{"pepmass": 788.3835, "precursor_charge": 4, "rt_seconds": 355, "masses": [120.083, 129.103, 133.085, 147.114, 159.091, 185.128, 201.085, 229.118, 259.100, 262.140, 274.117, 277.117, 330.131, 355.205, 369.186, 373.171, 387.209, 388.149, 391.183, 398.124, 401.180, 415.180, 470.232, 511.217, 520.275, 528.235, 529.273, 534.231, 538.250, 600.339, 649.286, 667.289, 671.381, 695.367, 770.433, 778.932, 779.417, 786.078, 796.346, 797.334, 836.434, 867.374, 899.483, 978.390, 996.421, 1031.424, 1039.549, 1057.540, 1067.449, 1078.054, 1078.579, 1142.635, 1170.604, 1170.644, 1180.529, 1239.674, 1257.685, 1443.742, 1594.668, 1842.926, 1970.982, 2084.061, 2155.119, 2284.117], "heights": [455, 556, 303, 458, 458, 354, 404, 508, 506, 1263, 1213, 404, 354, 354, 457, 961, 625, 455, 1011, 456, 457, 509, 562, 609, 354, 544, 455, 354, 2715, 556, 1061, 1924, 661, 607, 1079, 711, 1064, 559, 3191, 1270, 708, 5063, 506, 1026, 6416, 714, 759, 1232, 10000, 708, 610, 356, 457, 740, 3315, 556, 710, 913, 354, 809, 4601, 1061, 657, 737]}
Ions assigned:
Imm-F	120.083
b(2)(2+)	129.103
y(1)	147.114
Imm-W	159.091
internal LA	185.128
internal AE	201.085
internal VE	229.118
y(2)	262.140
internal SW	274.117
internal EF	277.117
internal EAE	330.131
y(3)-H2O	373.171
y(3)	391.183
internal VEDA	415.180
b(10)-H2O(2+)	520.275
b(10)(2+)	529.273
y(9)(2+)	534.231
y(4)	538.250
b(5)	600.339
y(5)-H2O	649.286
y(5)	667.289
b(6)	671.381
b(19)(3+)	695.367
b(7)	770.433
b(14)(2+)	778.932
y(6)	796.346
b(15)(2+)	836.434
y(7)	867.374
b(8)	899.483
y(8)-H2O	978.390
y(8)	996.421
b(10)-H2O	1039.549
b(10)	1057.540
y(9)	1067.449
b(20)(2+)	1078.054
b(11)	1170.644
y(10)	1180.529
b(12)-H2O	1239.674
b(12)	1257.685
b(13)	1443.742
y(14)	1594.668
b(17)	1842.926
b(18)	1970.982
b(19)	2084.061
b(20)	2155.119
b(21)	2284.117
Sequence: KKVEDAVEGTISWLDGNQLAEAEEFEDK
Conf.: confident, 99%
PTMs: none; Calculated mass: 3149.5041 Da; Bonds covered: 22 of 27; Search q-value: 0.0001; Residues the ladder does not order: V3-D5, G9-T10, G16-N17

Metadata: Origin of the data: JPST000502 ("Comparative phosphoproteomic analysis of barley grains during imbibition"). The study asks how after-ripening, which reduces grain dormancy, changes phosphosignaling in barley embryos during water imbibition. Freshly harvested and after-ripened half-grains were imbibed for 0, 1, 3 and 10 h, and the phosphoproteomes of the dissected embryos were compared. Embryos from imbibed half-grains were extracted in 8 M urea, digested with Lys-C and trypsin, and SDB-XC desalted. Phosphopeptides were enriched by HAMMOC titania tips and analysed by LC-MS/MS on a TripleTOF 5600. Sample details: organism: Hordeum vulgare; strain: Golden Promise; material: embryo; extract: phosphopeptide enrichment (HAMMOC, titania). For digestion, trypsin was used. Data acquired on TripleTOF 5600.